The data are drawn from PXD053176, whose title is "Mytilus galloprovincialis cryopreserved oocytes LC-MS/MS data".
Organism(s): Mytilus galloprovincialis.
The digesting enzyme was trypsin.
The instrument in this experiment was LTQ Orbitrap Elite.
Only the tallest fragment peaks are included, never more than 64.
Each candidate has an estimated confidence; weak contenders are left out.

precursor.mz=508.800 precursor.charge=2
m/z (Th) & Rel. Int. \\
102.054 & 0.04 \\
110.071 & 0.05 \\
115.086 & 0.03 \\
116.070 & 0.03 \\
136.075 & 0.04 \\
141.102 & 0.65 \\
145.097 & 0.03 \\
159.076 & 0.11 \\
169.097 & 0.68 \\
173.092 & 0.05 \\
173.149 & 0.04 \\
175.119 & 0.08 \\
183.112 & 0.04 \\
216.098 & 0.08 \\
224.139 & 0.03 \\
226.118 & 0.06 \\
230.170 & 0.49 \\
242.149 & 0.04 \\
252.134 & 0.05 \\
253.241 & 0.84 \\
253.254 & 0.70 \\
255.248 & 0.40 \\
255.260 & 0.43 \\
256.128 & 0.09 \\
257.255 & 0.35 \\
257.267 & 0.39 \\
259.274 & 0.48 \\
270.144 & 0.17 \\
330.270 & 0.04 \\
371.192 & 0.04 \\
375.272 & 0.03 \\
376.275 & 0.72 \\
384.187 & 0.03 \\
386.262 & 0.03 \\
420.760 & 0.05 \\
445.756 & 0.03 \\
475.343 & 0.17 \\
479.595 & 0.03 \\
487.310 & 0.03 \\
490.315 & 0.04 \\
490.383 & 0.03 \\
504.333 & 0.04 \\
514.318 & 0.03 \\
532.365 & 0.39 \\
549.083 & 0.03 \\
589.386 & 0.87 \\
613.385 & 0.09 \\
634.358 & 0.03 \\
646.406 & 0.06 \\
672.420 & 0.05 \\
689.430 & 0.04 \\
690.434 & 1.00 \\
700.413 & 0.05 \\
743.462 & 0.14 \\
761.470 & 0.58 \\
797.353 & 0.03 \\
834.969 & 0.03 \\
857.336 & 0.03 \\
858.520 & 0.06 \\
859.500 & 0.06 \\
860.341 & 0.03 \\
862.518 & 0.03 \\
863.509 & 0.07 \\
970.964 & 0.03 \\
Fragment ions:
y5: 690.434
y4: 589.386
y1: 376.275
y6: 761.470
tag ion: 230.170
y3: 532.365
y2: 475.343
int PAT: 270.144
y6-H2O: 743.462
b2: 159.076
b3: 256.128
int TGG: 216.098
y7: 858.520
y5-H2O: 672.420
int PAT-H2O: 252.134
y7-H2O++: 420.760
int PATGG: 384.187
Likeliest peptide: SAPATGGVK(tmt) - almost certain
Mods: a TMT 6/10/11-plex tag on K9
Matched intensity: 44%
Bond coverage: 7 of 8
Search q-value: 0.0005